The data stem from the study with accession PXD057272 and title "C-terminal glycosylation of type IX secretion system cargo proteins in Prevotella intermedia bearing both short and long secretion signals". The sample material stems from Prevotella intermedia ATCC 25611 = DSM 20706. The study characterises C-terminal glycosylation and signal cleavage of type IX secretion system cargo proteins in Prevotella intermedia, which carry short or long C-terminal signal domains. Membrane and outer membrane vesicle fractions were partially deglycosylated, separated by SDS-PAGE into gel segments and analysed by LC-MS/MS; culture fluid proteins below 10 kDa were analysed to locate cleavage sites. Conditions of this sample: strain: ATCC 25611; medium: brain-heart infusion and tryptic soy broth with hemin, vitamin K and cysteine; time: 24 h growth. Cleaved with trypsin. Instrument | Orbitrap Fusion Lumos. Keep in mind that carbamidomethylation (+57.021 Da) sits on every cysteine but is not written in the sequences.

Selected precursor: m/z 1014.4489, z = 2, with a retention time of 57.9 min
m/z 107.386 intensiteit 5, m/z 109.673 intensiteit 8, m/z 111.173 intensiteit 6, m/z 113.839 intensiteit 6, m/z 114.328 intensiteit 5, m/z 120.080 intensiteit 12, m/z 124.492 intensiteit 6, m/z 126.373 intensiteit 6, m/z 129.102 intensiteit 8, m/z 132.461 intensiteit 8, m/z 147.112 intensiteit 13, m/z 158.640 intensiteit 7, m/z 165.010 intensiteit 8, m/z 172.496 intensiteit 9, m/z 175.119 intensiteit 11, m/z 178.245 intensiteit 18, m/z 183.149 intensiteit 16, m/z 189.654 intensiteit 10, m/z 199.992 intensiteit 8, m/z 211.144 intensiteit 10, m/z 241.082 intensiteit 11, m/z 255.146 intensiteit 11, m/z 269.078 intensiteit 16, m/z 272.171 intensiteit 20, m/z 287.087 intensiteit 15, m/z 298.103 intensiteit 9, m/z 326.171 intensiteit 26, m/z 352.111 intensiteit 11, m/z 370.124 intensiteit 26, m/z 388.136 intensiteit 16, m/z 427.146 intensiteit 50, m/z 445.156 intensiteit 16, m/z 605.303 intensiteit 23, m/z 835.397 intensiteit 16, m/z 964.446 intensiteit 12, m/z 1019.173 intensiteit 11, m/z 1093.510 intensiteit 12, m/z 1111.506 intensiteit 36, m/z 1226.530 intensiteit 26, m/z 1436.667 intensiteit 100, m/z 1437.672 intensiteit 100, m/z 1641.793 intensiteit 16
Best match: [Acetyl]-DETGFPLDFETEGEFPR
Conf.: highly likely, 85%
Also possible: none
PTMs: acetylation on the N-terminus; Molecular formula: C91H126N20O33; Calculated mass: 2026.8796 Da; Mass error: +1.8 ppm; Cleavages seen: 10 of 16; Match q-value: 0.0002; Order not fixed by the main ion series: D1-E2, P6-L7, F9-E10, T11-E12, G13-F15
Peak assignments: 120.080 imm(F), 175.119 y1, 183.149 internal-PL-CO, 211.144 internal-PL, 255.146 y2-NH3, 269.078 b2-H2O, 272.171 y2, 287.087 b2, 326.171 internal-PLD, 370.124 b3-H2O, 388.136 b3, 427.146 b4-H2O, 445.156 b4, 605.303 y5, 835.397 y7, 1111.506 y9, 1226.530 y10, 1436.667 y12, 1437.672 y12 M+1